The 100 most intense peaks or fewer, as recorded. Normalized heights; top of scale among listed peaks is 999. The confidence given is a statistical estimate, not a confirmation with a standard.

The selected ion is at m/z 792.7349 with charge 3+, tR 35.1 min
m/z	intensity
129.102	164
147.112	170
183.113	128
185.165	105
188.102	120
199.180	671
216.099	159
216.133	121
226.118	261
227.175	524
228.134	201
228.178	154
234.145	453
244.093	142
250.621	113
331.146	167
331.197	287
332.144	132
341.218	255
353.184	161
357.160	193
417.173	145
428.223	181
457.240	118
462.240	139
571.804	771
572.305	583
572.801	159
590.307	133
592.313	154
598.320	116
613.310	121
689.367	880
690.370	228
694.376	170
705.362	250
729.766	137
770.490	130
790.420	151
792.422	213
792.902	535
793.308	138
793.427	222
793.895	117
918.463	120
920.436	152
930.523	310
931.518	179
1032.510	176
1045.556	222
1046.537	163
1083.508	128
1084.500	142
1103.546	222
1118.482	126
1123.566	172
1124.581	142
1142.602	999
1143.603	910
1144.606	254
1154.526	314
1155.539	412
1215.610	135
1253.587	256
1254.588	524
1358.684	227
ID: ILNEAGISM[Oxidation]LSQANQTPQMVSK
Confidence in the match: 0.99
Modifications: oxidation on M9
Theoretical neutral mass: 2375.1825 Da
Precursor error: +0.2 ppm
Explained intensity: 29%
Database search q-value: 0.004
Measured neutral mass: 2375.183 Da
Annotation: 129.102 y_1-H2O, 147.112 y_1, 199.180 a_2, 216.133 y_2-H2O, 227.175 b_2, 228.178 b_2 iso1, 234.145 y_2, 341.218 b_3, 357.160 internal-PQM, 592.313 y_5, 598.320 b_6, 689.367 y_6, 690.370 y_6 iso1, 694.376 b_7-NH3, 790.420 y_7, 918.463 y_8, 1032.510 y_9, 1103.546 y_10

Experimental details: Digestion protease: trypsin. Instrument = Q Exactive HF; fragmentation = HCD.